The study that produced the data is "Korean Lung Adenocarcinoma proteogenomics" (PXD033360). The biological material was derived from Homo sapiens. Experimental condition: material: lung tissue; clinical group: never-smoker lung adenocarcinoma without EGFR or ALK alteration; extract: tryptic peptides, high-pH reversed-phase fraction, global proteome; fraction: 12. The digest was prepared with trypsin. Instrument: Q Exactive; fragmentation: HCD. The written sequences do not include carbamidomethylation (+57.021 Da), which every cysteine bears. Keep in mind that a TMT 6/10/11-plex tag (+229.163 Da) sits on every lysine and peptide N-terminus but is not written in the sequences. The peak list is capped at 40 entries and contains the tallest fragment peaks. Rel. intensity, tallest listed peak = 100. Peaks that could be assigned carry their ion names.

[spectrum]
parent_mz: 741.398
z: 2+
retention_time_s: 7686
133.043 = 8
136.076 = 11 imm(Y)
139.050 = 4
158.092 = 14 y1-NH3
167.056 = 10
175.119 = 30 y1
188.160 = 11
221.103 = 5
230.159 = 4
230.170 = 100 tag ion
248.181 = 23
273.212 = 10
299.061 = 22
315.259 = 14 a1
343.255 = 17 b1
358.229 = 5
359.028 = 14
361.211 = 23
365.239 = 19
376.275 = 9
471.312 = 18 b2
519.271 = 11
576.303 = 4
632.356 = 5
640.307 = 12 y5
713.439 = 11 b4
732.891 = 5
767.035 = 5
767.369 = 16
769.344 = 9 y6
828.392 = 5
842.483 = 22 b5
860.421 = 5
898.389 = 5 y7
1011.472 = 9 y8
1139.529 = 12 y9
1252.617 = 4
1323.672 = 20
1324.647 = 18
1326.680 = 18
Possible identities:
1. IQLEEYSNTR - 90%
PTMs: only the fixed ones; Chemical formula: C61[13C]4H105N16[15N]O22; Calculated mass: 1480.7725 Da; Explained intensity: 50%; Cleavages seen: 6 of 9; Taxon: Homo sapiens; Measured neutral mass: 1480.781 Da; Order taken from the database: Y6-T9